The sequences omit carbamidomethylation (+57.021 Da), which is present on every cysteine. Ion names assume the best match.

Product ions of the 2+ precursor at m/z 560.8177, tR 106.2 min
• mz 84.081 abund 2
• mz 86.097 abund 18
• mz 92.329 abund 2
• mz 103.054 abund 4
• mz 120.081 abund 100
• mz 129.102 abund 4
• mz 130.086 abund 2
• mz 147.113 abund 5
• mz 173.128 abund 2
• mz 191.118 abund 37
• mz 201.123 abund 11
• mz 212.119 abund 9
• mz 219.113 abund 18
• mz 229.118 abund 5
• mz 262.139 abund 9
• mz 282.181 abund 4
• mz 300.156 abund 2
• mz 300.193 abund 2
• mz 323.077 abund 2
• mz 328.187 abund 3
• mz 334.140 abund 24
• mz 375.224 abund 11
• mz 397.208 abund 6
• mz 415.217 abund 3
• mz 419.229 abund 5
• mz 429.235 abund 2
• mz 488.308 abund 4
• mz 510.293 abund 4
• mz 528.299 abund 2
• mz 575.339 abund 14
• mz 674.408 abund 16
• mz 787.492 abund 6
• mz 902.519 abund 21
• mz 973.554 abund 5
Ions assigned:
| m/z | ion |
|---|---|
| 147.113 | y1 +K |
| 262.139 | y2 +D |
| 375.224 | y3 +L |
| 488.308 | y4 +I |
| 575.339 | y5 +S |
| 674.408 | y6 +V |
| 787.492 | y7 +I |
| 902.519 | y8 +D |
| 973.554 | y9 +A |
| 219.113 | b2 +FA |
| 334.140 | b3 +D |
| 129.102 | y1-H2O |
| 130.086 | y1-NH3 |
| 191.118 | a2 |
| 173.128 | internal-SI-CO |
| 201.123 | internal-SI |
| 229.118 | internal-DI |
| 282.181 | internal-IVS-H2O |
| 300.156 | internal-ADI |
| 300.193 | internal-IVS |
| 328.187 | internal-DIV |
| 415.217 | internal-DIVS |
| 429.235 | internal-SILD |
| 84.081 | imm. K-NH3 |
| 86.097 | imm. L/I |
| 120.081 | imm. F |
Putative IDs: {"FADIVSILDK": "very high"}
PTMs: none | Precursor mass error: +2.9 ppm | Bond coverage: 9 of 9 | Protein match: Ephrin type-A receptor 2 (Epha2, Q03145) | Protein positions: 865-874 | Taxon: Mus musculus | Residues whose order the peaks leave open: none

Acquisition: Sampled organism(s): Mus musculus. Sample details: strain: 4T1; tumor type: breast cancer; extract: membrane-enriched fraction. Digest: trypsin. These are HCD spectra acquired on Q Exactive.